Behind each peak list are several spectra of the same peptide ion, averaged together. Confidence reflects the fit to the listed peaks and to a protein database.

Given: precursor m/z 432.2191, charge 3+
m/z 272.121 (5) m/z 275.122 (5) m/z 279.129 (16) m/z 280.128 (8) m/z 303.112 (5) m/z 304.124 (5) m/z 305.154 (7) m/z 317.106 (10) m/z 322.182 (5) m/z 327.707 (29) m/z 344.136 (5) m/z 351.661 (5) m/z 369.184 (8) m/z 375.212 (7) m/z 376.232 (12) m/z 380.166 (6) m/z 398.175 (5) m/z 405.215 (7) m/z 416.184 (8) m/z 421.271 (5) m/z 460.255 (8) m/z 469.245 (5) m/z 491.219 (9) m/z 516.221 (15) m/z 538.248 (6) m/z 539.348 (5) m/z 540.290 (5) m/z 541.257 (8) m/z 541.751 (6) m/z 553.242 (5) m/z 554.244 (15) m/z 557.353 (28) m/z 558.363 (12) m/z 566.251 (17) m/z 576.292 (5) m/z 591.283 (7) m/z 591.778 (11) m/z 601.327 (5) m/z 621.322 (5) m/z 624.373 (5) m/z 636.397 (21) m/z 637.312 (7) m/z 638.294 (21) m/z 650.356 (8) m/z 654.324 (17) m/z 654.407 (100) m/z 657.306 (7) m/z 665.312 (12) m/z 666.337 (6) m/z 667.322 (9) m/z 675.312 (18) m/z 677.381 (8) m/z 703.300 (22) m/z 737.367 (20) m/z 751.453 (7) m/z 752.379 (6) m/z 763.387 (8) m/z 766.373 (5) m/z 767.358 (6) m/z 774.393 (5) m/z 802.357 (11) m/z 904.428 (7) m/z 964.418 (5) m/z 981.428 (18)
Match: ITVDEALHHPY, probability 90%
Elemental formula: C59H87N15O18
Calculated monoisotopic mass: 1293.6354 Da
Intensity explained: 15%
Order not shown by the fragments: T2-V3, D4-E5, P10-Y11
Labelled peaks:
m/z 279.129: y(2)
m/z 369.184: y(6)++
m/z 398.175: y(3)-H2O
m/z 416.184: y(3)
m/z 491.219: y(8)++
m/z 553.242: y(4)
m/z 591.283: y(10)++
m/z 666.337: y(5)
m/z 737.367: y(6)
m/z 981.428: y(8)

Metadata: Taxonomy: Zea mays. Fragmentation type: CID.